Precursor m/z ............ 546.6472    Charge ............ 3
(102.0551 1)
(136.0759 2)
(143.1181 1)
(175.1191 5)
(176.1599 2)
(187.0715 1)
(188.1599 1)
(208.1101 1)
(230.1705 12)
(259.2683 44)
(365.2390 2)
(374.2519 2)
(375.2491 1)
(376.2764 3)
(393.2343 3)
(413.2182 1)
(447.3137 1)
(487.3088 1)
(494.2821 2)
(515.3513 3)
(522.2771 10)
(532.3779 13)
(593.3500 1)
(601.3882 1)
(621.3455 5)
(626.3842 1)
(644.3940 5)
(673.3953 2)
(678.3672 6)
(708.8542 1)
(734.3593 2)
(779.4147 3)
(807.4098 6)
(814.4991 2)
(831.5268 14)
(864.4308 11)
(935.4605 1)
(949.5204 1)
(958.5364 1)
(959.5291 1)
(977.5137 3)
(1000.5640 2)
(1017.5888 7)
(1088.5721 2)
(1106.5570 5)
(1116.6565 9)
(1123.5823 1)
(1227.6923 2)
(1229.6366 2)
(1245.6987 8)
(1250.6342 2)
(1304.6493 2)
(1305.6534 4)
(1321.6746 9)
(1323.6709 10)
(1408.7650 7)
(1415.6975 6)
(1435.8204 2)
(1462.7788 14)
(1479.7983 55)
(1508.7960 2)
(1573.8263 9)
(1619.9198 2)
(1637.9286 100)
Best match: [+229.1629]-YEVGEGIEK[+229.1629]R
How sure: 0.99
Chemical formula: C67[13C]8H122N16[15N]2O22
Theoretical neutral mass: 1636.9190 Da
Share of listed intensity explained: 55%
Bonds covered: 9 of 9
Fragment annotation: 175.1191 -> y1 | 532.3779 -> y2 | 831.5268 -> y5 | 1017.5888 -> y7 | 1116.6565 -> y8 | 1245.6987 -> y9 | 393.2343 -> b1 | 522.2771 -> b2 | 621.3455 -> b3 | 678.3672 -> b4 | 807.4098 -> b5 | 864.4308 -> b6 | 977.5137 -> b7 | 1106.5570 -> b8 | 515.3513 -> y2-NH3 | 644.3940 -> y3-NH3 | 814.4991 -> y5-NH3 | 1000.5640 -> y7-NH3 | 1227.6923 -> y9-H2O | 365.2390 -> a1 | 494.2821 -> a2 | 593.3500 -> a3 | 779.4147 -> a5 | 949.5204 -> a7 | 1637.9286 -> p | 102.0551 -> imm. E | 136.0759 -> imm. Y | 230.1705 -> intact tag

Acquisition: The sample was obtained from Bacillus subtilis PY79. Sample conditions: strain: PY79; material: mature spores; extract: high pH reversed-phase peptide fraction; fraction: 2. The protease used was trypsin. Instrument: Orbitrap Fusion.